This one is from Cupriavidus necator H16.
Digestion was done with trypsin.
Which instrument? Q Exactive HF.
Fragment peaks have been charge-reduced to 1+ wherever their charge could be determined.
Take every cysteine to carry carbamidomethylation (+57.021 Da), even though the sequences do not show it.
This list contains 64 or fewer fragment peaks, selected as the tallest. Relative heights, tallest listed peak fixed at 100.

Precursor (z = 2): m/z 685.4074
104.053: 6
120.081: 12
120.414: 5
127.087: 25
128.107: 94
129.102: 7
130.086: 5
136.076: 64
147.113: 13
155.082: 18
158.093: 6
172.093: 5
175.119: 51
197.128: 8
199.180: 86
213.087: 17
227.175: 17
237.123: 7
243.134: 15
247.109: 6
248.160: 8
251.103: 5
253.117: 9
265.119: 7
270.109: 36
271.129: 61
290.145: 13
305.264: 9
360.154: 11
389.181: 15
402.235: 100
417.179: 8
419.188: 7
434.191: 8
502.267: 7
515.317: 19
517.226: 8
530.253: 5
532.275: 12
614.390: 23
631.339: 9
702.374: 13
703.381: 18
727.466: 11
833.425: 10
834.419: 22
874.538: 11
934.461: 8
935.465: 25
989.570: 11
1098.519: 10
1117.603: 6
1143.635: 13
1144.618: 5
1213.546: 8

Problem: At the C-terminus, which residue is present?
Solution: K, that is, lysine.

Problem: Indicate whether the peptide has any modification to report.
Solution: No, nothing to report.

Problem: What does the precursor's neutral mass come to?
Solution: Subtract 1.00728 from the m/z and multiply the result by 2: 1368.800 Da.

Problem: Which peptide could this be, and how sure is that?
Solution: LIGPDFIVLPGTK (99%)

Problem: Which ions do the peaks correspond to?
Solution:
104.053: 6 unknown
120.081: 12 imm F
120.414: 5 unknown
127.087: 25 unknown
128.107: 94 unknown
129.102: 7 y1-H2O
130.086: 5 y1-NH3
136.076: 64 unknown
147.113: 13 y1
155.082: 18 unknown
158.093: 6 unknown
172.093: 5 unknown
175.119: 51 unknown
197.128: 8 unknown
199.180: 86 a2
213.087: 17 unknown
227.175: 17 b2
237.123: 7 unknown
243.134: 15 unknown
247.109: 6 unknown
248.160: 8 y2
251.103: 5 unknown
253.117: 9 unknown
265.119: 7 unknown
270.109: 36 internal GPD
271.129: 61 unknown
290.145: 13 unknown
305.264: 9 unknown
360.154: 11 internal PDF
389.181: 15 unknown
402.235: 100 y4
417.179: 8 internal GPDF
419.188: 7 unknown
434.191: 8 unknown
502.267: 7 unknown
515.317: 19 y5
517.226: 8 unknown
530.253: 5 unknown
532.275: 12 unknown
614.390: 23 y6
631.339: 9 unknown
702.374: 13 unknown
703.381: 18 unknown
727.466: 11 y7
833.425: 10 unknown
834.419: 22 unknown
874.538: 11 y8
934.461: 8 unknown
935.465: 25 unknown
989.570: 11 y9
1098.519: 10 unknown
1117.603: 6 unknown
1143.635: 13 y11
1144.618: 5 unknown
1213.546: 8 unknown